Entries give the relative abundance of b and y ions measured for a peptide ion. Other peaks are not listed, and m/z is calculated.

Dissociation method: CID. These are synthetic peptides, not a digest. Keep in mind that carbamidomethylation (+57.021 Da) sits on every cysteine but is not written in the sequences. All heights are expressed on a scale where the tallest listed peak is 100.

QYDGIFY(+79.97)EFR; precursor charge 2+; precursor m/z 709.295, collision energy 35
<peaks>
292.129|2 [b2]
322.187|7 [y2]
407.156|2 [b3]
421.168|2 [y5(2+)]
451.230|11 [y3]
477.710|2 [y6(2+)]
506.220|4 [y7(2+)]
563.734|6 [y8(2+)]
577.262|5 [b5]
645.266|9 [y9(2+)]
694.260|33 [y4]
841.328|100 [y5]
954.412|5 [y6]
967.360|2 [b7]
1011.434|12 [y7]
1096.402|2 [b8]
1126.460|11 [y8]
1243.471|2 [b9]
</peaks>

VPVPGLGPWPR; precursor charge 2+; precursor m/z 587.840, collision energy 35
<peaks>
197.128|11 [b2]
272.172|2 [y2]
296.197|15 [b3]
440.245|41 [y8(2+)]
489.780|16 [y9(2+)]
538.306|13 [y10(2+)]
555.304|3 [y4]
563.355|4 [b6]
612.325|9 [y5]
620.377|2 [b7]
717.429|1 [b8]
725.409|2 [y6]
782.431|4 [y7]
879.484|100 [y8]
903.509|2 [b9]
978.552|9 [y9]
1075.605|2 [y10]
</peaks>

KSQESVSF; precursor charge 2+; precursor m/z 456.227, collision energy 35
<peaks>
166.086|45 [y1]
216.134|1 [b2]
253.118|69 [y2]
344.193|6 [b3]
352.187|5 [y3]
373.688|11 [b7(2+)]
439.219|13 [y4]
473.235|13 [b4]
560.267|6 [b5]
568.261|6 [y5]
659.336|100 [b6]
696.320|2 [y6]
746.368|74 [b7]
</peaks>

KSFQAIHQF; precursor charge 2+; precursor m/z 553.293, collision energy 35
<peaks>
166.086|1 [y1]
216.134|2 [b2]
294.145|11 [y2]
363.203|2 [b3]
406.724|12 [b7(2+)]
431.204|29 [y3]
470.754|100 [b8(2+)]
491.261|2 [b4]
544.288|17 [y4]
562.298|3 [b5]
615.325|9 [y5]
675.382|24 [b6]
743.383|4 [y6]
812.441|55 [b7]
890.452|8 [y7]
977.484|23 [y8]
</peaks>

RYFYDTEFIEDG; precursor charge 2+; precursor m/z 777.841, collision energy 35
<peaks>
320.109|15 [y3]
433.193|11 [y4]
467.240|7 [b3]
488.214|2 [b7(2+)]
561.748|30 [b8(2+)]
580.261|19 [y5]
618.290|54 [b9(2+)]
630.303|13 [b4]
682.812|100 [b10(2+)]
709.304|29 [y6]
740.325|76 [b11(2+)]
745.330|16 [b5]
810.352|5 [y7]
846.378|13 [b6]
925.379|6 [y8]
975.421|46 [b7]
1088.442|5 [y9]
1122.489|70 [b8]
1235.510|81 [y10]
1364.616|15 [b10]
</peaks>

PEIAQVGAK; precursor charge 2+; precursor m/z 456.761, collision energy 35
<peaks>
147.113|2 [y1]
227.103|45 [b2]
275.171|6 [y3]
340.187|13 [b3]
343.713|1 [y7(2+)]
374.240|6 [y4]
408.235|1 [y8(2+)]
411.224|5 [b4]
502.298|7 [y5]
539.282|3 [b5]
573.336|43 [y6]
638.351|4 [b6]
686.420|100 [y7]
695.372|1 [b7]
766.409|3 [b8]
815.462|19 [y8]
</peaks>

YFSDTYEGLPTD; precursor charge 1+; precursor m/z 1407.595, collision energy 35
<peaks>
513.198|1 [b4]
777.309|1 [b6]
794.357|3 [y7]
895.404|6 [y8]
906.352|4 [b7]
963.373|6 [b8]
1076.457|100 [b9]
1173.510|3 [b10]
1244.532|1 [y11]
1274.558|9 [b11]
</peaks>

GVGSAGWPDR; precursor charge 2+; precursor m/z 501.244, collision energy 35
<peaks>
157.097|4 [b2]
175.119|4 [y1]
214.119|3 [b3]
290.146|2 [y2]
301.151|9 [b4]
351.172|3 [y6(2+)]
372.188|22 [b5]
387.199|100 [y3]
394.688|2 [y7(2+)]
423.199|31 [y8(2+)]
429.209|7 [b6]
472.733|6 [y9(2+)]
573.278|28 [y4]
615.289|29 [b7]
630.299|84 [y5]
701.337|30 [y6]
788.369|7 [y7]
827.368|5 [b9]
845.390|39 [y8]
</peaks>

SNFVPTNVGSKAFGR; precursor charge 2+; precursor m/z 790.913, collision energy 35
<peaks>
349.151|26 [b3]
379.209|2 [y3]
448.219|6 [b4]
450.246|4 [y4]
468.257|1 [y9(2+)]
518.780|2 [y10(2+)]
567.307|34 [y11(2+)]
578.341|2 [y5]
616.841|8 [y12(2+)]
665.373|2 [y6]
690.375|5 [y13(2+)]
722.394|14 [y7]
747.397|1 [y14(2+)]
821.463|4 [y8]
859.431|2 [b8]
935.506|4 [y9]
1036.553|3 [y10]
1133.606|100 [y11]
1202.616|1 [b12]
1232.675|3 [y12]
1379.743|2 [y13]
</peaks>

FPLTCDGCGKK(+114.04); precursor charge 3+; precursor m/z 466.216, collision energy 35
<peaks>
195.129|1 [y2(2+)]
223.640|4 [y3(2+)]
245.128|16 [b2]
261.156|18 [y1]
303.655|27 [y4(2+)]
332.166|20 [y5(2+)]
358.213|13 [b3]
389.251|28 [y2]
446.272|100 [y3]
459.260|37 [b4]
469.695|2 [y7(2+)]
520.218|26 [y8(2+)]
568.747|24 [b10(2+)]
576.760|45 [y9(2+)]
606.303|32 [y4]
619.291|16 [b5]
625.287|36 [y10(2+)]
663.324|11 [y5]
734.318|19 [b6]
778.351|6 [y6]
791.339|9 [b7]
951.370|2 [b8]
</peaks>

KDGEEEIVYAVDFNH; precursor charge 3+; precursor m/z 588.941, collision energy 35
<peaks>
270.120|4 [y2]
301.151|2 [b3]
316.145|5 [y5(2+)]
351.664|7 [y6(2+)]
401.185|5 [b7(2+)]
417.188|19 [y3]
430.193|2 [b4]
433.196|48 [y7(2+)]
450.719|13 [b8(2+)]
482.730|13 [y8(2+)]
532.215|91 [y4]
539.272|4 [y9(2+)]
559.236|5 [b5]
567.769|61 [b10(2+)]
603.793|4 [y10(2+)]
617.304|58 [b11(2+)]
631.283|75 [y5]
674.817|44 [b12(2+)]
688.278|6 [b6]
702.321|100 [y6]
732.836|3 [y12(2+)]
748.351|12 [b13(2+)]
761.346|3 [y13(2+)]
801.362|24 [b7]
805.373|8 [b14(2+)]
818.860|7 [y14(2+)]
865.384|38 [y7]
900.431|35 [b8]
964.452|4 [y8]
1063.494|7 [b9]
1134.531|7 [b10]
</peaks>